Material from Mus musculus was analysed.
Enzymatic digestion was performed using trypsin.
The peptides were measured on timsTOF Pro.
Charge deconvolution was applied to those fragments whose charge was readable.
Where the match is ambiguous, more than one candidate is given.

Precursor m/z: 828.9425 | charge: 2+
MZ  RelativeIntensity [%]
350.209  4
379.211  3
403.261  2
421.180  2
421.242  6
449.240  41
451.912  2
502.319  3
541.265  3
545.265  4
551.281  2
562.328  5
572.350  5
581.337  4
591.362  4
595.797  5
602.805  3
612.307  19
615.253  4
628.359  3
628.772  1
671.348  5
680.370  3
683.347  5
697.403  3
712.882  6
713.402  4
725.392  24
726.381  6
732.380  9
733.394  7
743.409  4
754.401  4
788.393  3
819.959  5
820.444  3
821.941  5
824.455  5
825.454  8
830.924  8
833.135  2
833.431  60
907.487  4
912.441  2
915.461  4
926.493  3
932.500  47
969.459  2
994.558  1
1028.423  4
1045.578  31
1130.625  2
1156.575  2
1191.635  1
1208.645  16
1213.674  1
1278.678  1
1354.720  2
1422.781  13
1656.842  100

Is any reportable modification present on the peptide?
Yes: hydroxyisobutyrylation on K3 and carbamidomethylation on C8.

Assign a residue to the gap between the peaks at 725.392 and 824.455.
Gap of 99.063 observed, consistent with residue mass 99.068 for valine (V).

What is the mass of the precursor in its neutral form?
Subtract 1.00728 from the m/z and multiply the result by 2: 1655.870 Da.

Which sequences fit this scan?
AYK[+86.0368]YIVTC[+57.0215]AVVQR
Confidence: highly likely, 90%
Competing matches: none

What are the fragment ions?
y5 572.350 | y6 732.380 | y7 833.431 | y8 932.500 | y9 1045.578 | y10 1208.645 | y11 1422.781 | b3 449.240 | b4 612.307 | b5 725.392 | b6 824.455 | b9 1156.575 | b11 1354.720 | y8-NH3 915.461 | y10-NH3 1191.635 | b7-H2O 907.487 | a3 421.242 | precursor-NH3^2 820.444 | internal-YK[+86.0368]Y 541.265

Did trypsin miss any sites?
No missed sites.